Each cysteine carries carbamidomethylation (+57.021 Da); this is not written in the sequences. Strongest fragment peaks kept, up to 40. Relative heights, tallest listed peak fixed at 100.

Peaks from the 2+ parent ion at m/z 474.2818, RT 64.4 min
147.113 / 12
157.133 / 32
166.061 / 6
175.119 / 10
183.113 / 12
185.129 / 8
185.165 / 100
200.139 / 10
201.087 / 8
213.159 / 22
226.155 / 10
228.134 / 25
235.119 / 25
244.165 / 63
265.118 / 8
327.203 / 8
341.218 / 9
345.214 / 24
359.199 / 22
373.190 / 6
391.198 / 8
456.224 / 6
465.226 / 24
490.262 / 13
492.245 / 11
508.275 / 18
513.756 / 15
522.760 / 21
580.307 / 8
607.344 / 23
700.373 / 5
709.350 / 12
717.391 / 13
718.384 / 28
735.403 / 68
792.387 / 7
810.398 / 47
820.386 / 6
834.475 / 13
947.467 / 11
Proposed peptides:
1) LVQVYTPK, near certain
Monoisotopic mass: 946.5488 Da
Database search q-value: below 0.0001
Organism: Bdellovibrio bacteriovorus
Stretches of unproven order: none
Peak labels: 147.113 [y1], 244.165 [y2], 345.214 [y3], 508.275 [y4], 607.344 [y5], 735.403 [y6], 834.475 [y7], 213.159 [b2], 341.218 [b3], 226.155 [y2-18], 327.203 [y3-18], 490.262 [y4-18], 717.391 [y6-18], 359.199 [y6-18^2+], 185.165 [a2], 200.139 [internal-VQ-28], 228.134 [internal-VQ], 265.118 [internal-YT], 391.198 [internal-QVY], 492.245 [internal-QVYT]

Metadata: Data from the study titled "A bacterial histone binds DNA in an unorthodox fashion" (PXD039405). Proteins were digested with trypsin. Precursors were fragmented using HCD.